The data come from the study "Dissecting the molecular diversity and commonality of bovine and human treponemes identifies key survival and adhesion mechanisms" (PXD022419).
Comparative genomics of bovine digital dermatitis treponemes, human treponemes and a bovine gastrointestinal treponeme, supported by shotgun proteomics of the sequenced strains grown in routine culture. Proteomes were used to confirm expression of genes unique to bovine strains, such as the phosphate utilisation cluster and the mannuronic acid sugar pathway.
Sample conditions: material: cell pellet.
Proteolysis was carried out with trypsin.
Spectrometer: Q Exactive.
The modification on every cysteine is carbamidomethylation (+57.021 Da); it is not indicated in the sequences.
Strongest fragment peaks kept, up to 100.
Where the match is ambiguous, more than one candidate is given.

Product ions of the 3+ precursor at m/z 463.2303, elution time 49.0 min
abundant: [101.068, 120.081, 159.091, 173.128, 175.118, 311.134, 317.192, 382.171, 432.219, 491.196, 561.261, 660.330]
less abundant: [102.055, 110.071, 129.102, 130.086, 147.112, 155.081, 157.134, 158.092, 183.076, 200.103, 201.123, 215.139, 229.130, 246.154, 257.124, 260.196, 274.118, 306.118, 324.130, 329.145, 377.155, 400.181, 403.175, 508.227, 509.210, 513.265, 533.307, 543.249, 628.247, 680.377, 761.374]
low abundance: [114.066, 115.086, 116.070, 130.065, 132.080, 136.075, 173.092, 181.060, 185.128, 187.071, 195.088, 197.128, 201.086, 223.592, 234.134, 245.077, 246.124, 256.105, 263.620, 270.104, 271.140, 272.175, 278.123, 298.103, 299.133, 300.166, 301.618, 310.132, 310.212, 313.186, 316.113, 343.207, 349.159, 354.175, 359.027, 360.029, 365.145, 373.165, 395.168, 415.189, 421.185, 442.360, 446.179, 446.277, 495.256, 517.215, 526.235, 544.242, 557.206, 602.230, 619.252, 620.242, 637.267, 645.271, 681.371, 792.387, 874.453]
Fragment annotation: 147.112 = y1 +K, 260.196 = y2 +L, 446.277 = y3 +W, 533.307 = y4 +S, 680.377 = y5 +F, 187.071 = b2 +EG, 324.130 = b3 +H, 395.168 = b4 +A, 509.210 = b5 +N, 637.267 = b6 +Q, 129.102 = y1-H2O, 130.086 = y1-NH3, 306.118 = b3-H2O, 377.155 = b4-H2O, 491.196 = b5-H2O, 619.252 = b6-H2O, 620.242 = b6-NH3, 310.132 = b6-H2O 2+, 102.055 = a1, 403.175 = int FSW-H2O, 421.185 = int FSW, 110.071 = immonium H, 120.081 = immonium F, 159.091 = immonium W
Peptide matches:
- EGHANQAFSWLK, 0.99
PTMs: none | Elemental formula: C63H90N18O18 | Calculated monoisotopic mass: 1386.6680 Da | Precursor error: +0.7 ppm | Share of listed intensity explained: 31% | Source protein: phenylalanine--tRNA ligase (HMPREF9195_00394, A0AA87TFL4) | Location: 40-51 | Neutral mass: 1386.669 Da
Another precursor seems to contribute: EAQAIITVEDAAR, charge 3, m/z 462.91; its peaks: 175.118 = y1, 201.086 = b2, 246.154 = y2, 317.192 = y3, 329.145 = b3, 400.181 = b4, 432.219 = y4, 513.265 = b5, 561.261 = y5, 660.330 = y6, 761.374 = y7